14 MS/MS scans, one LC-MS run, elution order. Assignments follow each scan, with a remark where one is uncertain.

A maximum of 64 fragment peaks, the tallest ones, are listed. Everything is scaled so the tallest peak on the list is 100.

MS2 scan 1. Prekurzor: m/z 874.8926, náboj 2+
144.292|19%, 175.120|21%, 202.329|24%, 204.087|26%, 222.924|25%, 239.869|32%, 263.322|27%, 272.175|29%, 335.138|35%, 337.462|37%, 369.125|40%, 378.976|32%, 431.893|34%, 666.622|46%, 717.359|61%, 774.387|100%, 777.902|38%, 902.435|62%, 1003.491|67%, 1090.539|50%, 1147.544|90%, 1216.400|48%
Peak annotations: y1 175.120, y8 717.359, y9 774.387, y11 902.435, y12 1003.491, y13 1090.539, y14 1147.544, b3-H2O 369.125
First choice: EPC(+57.02)GGTGSTGAGGGTNGGVR (90%)
Mods: carbamidomethylation on C3
Cleavages seen: 7 of 19
Species: Mus musculus

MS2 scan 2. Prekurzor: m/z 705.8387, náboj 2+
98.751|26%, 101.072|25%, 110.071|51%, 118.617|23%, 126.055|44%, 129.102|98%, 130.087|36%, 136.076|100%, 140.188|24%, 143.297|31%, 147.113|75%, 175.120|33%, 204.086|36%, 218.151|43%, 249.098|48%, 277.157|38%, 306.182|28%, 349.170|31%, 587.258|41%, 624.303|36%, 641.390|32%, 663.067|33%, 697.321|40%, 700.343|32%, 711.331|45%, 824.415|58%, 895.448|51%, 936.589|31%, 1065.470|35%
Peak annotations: y1 147.113, y2 218.151, y5 624.303, y6 711.331, y7 824.415, y8 895.448, b5 587.258, b6 700.343, b9 1065.470, y1-H2O 129.102, y1-NH3 130.087, p-NH3^2 697.321, imm. Q 101.072, imm. H 110.071, imm. Y 136.076
First choice: YTNHALSYDQAK (99%)
Mods: none
Cleavages seen: 7 of 11
Species: Mus musculus

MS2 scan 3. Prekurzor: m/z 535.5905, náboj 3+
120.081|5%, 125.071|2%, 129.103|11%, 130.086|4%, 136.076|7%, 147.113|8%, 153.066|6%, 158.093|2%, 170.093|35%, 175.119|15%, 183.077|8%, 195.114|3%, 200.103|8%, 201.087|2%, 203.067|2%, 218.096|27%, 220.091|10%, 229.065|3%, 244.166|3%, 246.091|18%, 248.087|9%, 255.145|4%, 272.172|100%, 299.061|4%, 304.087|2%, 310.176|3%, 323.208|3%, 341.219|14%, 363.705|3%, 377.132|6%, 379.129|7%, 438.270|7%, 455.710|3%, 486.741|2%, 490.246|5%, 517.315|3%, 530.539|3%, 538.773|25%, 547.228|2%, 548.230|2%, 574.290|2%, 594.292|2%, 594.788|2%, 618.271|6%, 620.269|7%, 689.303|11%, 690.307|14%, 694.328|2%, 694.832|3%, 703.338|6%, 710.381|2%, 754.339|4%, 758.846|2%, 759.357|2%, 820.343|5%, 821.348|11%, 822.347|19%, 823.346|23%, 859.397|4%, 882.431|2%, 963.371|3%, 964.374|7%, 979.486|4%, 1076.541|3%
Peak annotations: y1 175.119, y6 754.339, y7 882.431, y8 979.486, y8^2 490.246, y9 1076.541, y9^2 538.773, y12^2 703.338, b2 200.103, y1-NH3 158.093, y10-H2O^2 594.292, y12-H2O^2 694.328, y13-NH3^2 758.846, b2-NH3 183.077, imm. F 120.081, y10-H2O^2+i 594.788, y12-H2O^2+i 694.832
First choice: AQEAEPPKSEESFR (90%)
Mods: none
Cleavages seen: 6 of 13
Species: Mus musculus

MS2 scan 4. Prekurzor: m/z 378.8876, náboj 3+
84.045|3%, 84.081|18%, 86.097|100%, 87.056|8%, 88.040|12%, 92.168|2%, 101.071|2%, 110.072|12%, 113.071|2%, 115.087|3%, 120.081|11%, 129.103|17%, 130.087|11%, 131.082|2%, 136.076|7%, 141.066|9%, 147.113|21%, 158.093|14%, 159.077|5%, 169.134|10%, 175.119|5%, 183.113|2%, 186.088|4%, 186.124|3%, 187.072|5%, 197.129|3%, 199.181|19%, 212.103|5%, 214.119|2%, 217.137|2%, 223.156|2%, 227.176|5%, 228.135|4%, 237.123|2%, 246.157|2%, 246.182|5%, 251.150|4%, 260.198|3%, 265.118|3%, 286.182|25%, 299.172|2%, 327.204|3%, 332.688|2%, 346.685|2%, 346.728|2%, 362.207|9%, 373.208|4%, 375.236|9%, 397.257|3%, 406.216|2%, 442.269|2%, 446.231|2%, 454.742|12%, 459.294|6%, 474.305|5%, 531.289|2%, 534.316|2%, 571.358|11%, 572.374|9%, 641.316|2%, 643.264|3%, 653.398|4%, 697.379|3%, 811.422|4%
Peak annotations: y1 147.113, y2 260.198, y3 397.257, y4 534.316, y5 697.379, y6 811.422, y6^2 406.216, y7^2 454.742, b2 227.176, y1-H2O 129.103, y1-NH3 130.087, y7-NH3^2 446.231, a2 199.181, p-NH3^3 373.208, internal PN 212.103, internal HL-CO 223.156, internal HL 251.150, imm. K-NH3 84.081, imm. L/I 86.097, imm. N 87.056, imm. H 110.072, imm. Y 136.076
First choice: ILPNYHHLK (99%)
Mods: none
Cleavages seen: 7 of 8
Species: Mus musculus

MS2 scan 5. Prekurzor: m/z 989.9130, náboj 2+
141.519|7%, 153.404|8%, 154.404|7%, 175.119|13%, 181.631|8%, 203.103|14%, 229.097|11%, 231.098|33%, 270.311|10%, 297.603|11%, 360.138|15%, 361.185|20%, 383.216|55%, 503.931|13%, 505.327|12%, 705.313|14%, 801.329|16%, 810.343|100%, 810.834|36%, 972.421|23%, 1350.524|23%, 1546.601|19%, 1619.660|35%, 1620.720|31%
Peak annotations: y1 175.119, y3 361.185, y7 705.313, y12 1350.524, y15 1619.660, y15^2 810.343, b2 231.098, b3 360.138, y15-H2O^2 801.329, a2 203.103
First choice: TEEPATEEEEESAADGER (90%)
Mods: none
Cleavages seen: 6 of 17
Species: Mus musculus

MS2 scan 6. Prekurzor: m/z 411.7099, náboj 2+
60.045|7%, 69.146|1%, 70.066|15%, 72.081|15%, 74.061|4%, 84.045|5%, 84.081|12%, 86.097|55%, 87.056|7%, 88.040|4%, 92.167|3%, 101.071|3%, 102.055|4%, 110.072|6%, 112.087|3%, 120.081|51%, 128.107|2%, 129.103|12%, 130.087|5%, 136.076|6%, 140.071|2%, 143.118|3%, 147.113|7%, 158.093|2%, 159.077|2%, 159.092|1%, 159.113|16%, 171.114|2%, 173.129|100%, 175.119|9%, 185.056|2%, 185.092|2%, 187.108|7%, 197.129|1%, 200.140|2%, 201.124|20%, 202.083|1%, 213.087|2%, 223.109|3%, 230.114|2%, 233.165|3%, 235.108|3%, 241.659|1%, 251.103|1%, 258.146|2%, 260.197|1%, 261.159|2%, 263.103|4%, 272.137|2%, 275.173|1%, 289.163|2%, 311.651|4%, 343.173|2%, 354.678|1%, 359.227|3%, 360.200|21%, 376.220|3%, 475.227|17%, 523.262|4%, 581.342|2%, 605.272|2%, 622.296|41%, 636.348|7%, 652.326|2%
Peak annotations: y1 175.119, y2 289.163, y3 360.200, y4 475.227, y5 622.296, y5^2 311.651, b2 201.124, y1-NH3 158.093, y2-NH3 272.137, y3-NH3 343.173, y5-NH3 605.272, a1 60.045, a2 173.129, internal LF-CO 233.165, internal FD-CO 235.108, internal LF 261.159, internal FD 263.103, imm. L/I 86.097, imm. N 87.056, imm. D 88.040, imm. R-NH3 112.087, imm. F 120.081
First choice: SLFDANR (99%)
Mods: none
Cleavages seen: 5 of 6
Species: Mus musculus

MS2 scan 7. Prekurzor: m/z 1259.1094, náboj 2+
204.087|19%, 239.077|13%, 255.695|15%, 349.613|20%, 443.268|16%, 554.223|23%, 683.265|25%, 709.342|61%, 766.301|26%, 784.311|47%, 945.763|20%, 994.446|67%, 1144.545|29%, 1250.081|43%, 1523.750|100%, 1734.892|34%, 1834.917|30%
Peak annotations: y5 443.268, y16 1523.750, y19 1834.917, b5 554.223, b6 683.265, b7 784.311, b9 994.446, b7-H2O 766.301, p-H2O^2 1250.081
First choice: TEGHEETPLPPAQSQTQEGGPAAGK (60%); other (40%)

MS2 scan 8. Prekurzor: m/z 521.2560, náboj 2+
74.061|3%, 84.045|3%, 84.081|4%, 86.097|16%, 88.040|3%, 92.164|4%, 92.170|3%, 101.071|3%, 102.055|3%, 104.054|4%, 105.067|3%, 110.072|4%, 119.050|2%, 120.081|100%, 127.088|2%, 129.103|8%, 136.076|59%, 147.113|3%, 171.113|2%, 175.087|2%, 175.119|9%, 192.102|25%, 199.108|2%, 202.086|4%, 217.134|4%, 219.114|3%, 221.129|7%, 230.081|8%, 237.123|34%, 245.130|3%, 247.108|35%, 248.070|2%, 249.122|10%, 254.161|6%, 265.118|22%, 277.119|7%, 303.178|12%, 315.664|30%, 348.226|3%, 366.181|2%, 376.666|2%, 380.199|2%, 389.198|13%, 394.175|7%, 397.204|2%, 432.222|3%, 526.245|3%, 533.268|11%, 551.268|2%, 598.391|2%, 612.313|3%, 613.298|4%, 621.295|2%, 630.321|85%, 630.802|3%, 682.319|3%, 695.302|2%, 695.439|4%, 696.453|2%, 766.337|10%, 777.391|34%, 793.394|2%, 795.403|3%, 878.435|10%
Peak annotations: y1 175.119, y2 303.178, y3 432.222, y4 533.268, y5 630.321, y5^2 315.664, y6 777.391, y6^2 389.198, y7 878.435, b2 265.118, y5-H2O 612.313, y5-NH3 613.298, b2-H2O 247.108, b3-H2O 394.175, a2 237.123, internal PT-CO 171.113, internal PT 199.108, internal FP-CO 217.134, internal TF-CO 221.129, internal FP 245.130, internal TF 249.122, imm. T 74.061, imm. E-H2O 84.045, imm. Q 101.071, imm. E 102.055, imm. F 120.081, imm. Y 136.076
First choice: YTFPTEQR (99%)
Mods: none
Cleavages seen: 7 of 7

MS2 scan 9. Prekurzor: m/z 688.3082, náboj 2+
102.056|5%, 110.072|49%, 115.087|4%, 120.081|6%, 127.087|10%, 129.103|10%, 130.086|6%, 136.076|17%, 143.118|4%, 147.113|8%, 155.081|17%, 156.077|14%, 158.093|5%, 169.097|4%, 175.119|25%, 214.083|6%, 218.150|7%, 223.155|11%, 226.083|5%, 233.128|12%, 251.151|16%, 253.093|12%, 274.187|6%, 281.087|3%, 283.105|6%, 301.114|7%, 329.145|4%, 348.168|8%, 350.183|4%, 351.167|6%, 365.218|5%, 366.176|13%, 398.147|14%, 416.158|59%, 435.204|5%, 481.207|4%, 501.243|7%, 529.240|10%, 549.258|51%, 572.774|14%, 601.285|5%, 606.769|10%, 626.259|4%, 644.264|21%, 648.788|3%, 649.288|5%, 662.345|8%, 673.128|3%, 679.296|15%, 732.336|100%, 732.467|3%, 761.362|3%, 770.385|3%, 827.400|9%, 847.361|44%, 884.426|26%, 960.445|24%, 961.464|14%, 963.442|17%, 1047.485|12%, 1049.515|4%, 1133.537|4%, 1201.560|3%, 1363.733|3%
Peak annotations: y1 175.119, y3 435.204, y6 732.336, y7 847.361, y8 960.445, y9^2 549.258, y10^2 606.769, b3 416.158, b4 529.240, b5 644.264, y1-NH3 158.093, b3-H2O 398.147, b5-H2O 626.259, a4 501.243, p-H2O^2 679.296, internal PA 169.097, internal HL-CO 223.155, internal HL 251.151, internal DH 253.093, internal DHL 366.176, internal DHLD 481.207, imm. E 102.056, imm. H 110.072, imm. Y 136.076
First choice: YDHLDPAEMER (99%)
Mods: none
Cleavages seen: 7 of 10
Species: Mus musculus

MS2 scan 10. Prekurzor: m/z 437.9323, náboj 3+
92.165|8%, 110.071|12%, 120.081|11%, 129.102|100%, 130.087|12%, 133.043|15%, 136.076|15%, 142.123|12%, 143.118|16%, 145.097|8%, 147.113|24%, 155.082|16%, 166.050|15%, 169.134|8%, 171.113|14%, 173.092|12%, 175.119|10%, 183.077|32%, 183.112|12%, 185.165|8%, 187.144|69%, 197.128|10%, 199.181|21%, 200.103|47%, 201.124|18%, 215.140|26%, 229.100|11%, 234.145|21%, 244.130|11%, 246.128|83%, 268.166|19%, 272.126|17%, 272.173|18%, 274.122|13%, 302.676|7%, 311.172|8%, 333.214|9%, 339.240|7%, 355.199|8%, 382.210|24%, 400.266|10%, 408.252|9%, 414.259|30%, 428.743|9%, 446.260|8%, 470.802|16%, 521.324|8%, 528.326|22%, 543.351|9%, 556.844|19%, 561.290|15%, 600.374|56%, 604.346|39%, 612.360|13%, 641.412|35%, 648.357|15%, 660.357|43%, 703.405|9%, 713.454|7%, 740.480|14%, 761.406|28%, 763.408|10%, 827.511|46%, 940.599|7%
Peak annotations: y1 175.119, y2 272.173, y3 400.266, y4 528.326, y5 641.412, y6 740.480, y7 827.511, y7^2 414.259, y8 940.599, y8^2 470.802, y9^2 521.324, y10^2 556.844, b2 200.103, y11-NH3^2 612.360, b2-NH3 183.077
First choice: AQATISVLQKPR (99%)
Mods: none
Cleavages seen: 10 of 11
Species: Mus musculus

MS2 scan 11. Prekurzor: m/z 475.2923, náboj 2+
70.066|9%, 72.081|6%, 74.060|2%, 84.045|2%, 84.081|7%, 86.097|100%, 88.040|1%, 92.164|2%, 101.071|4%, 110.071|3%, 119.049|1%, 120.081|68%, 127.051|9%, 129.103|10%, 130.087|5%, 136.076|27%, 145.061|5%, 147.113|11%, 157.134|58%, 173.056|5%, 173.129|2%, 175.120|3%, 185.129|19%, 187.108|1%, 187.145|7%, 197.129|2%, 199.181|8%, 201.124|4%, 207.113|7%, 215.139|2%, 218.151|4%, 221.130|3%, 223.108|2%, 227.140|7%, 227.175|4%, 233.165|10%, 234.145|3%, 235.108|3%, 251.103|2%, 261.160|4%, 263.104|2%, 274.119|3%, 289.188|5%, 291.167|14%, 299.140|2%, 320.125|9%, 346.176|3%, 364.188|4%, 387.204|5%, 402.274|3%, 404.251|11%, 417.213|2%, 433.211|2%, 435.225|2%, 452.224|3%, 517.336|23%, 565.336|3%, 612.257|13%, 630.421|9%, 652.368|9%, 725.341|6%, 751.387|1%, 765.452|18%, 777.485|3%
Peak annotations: y1 147.113, y2 218.151, y3 289.188, y4 402.274, y5 565.336, y6 652.368, y7 765.452, b2 185.129, y1-H2O 129.103, y1-NH3 130.087, y2-NH3 201.124, a2 157.134, internal IL-CO 199.181, internal SY-CO 223.108, internal IL 227.175, internal SY 251.103, internal LSY-H2O 346.176, internal LSY 364.188, internal SYLA 435.225, imm. K-NH3 84.081, imm. L/I 86.097, imm. Y 136.076
First choice: AILSYLAAK (99%)
Mods: none
Cleavages seen: 7 of 8
Species: Mus musculus

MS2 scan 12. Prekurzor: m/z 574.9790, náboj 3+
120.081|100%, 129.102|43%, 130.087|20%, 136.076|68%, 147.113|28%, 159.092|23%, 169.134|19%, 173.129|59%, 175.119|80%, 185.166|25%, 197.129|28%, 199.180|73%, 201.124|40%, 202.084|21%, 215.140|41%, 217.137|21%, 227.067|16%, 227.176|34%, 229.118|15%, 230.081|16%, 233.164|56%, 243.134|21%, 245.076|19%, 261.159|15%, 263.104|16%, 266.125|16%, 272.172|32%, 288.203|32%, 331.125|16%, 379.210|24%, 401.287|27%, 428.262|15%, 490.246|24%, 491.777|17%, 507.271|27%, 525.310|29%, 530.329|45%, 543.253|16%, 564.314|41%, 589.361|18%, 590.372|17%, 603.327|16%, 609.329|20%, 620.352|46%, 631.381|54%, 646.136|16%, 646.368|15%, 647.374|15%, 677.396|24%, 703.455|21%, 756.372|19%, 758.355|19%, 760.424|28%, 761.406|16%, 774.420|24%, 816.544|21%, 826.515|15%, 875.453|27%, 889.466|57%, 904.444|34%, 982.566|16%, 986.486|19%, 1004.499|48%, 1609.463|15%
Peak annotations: y1 175.119, y2 288.203, y3 401.287, y4 530.329, y5 631.381, y6 760.424, y7 875.453, y8 1004.499, b2 266.125, b3 379.210, b4 507.271, b5 620.352, y8-H2O 986.486, b4-NH3 490.246, b5-NH3 603.327
First choice: QHLQLVEDETELLR (99%)
Mods: none
Cleavages seen: 12 of 13
Species: Mus musculus

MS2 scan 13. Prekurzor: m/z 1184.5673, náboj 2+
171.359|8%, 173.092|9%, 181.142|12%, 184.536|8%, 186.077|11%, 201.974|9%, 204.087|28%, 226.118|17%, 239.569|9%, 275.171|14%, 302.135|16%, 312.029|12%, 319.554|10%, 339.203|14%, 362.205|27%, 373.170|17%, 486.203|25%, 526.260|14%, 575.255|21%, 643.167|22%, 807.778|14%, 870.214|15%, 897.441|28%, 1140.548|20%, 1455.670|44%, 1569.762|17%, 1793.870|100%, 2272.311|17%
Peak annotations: y3 275.171, y4 362.205, y10 1140.548, y13 1455.670, y16 1793.870, y16^2 897.441, b2 173.092, b3 302.135, b4 373.170, b6 575.255, b5-H2O 486.203, internal PQ 226.118, internal PQL 339.203
First choice: ATEAMAPQLSLDNC(+57.02)YEVLSAGK (90%)
Mods: carbamidomethylation on C14
Cleavages seen: 8 of 21
Species: Mus musculus

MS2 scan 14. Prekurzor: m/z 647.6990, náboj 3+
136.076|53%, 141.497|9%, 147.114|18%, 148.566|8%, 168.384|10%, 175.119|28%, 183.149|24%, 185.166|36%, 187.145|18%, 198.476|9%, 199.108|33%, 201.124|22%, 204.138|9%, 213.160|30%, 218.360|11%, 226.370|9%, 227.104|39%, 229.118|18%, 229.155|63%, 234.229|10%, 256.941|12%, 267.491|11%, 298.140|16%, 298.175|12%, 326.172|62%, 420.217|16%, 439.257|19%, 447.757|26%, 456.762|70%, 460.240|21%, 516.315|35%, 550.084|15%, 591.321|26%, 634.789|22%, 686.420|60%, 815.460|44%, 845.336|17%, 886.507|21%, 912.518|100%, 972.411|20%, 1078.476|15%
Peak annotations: y1 175.119, y4 516.315, y6 686.420, y7 815.460, y8 912.518, y8^2 456.762, b2 213.160, b5 591.321, y8-H2O^2 447.757, a2 185.166, internal PE-CO 199.108, internal LD-CO 201.124, internal PE 227.104, internal LD 229.118, internal PEA 298.140, internal PLD 326.172, internal PLDL 439.257, imm. Y 136.076
First choice: LVYSQPLDLPEAVEVIR (90%)
Mods: none
Cleavages seen: 7 of 16
Species: Mus musculus

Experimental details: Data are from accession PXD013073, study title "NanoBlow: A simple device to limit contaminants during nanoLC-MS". The sample comes from Mus musculus. Recorded for this sample: material: brain tryptic digest; dose: 100 ng peptide injected. Digestion: trypsin. These are HCD spectra acquired on Q Exactive.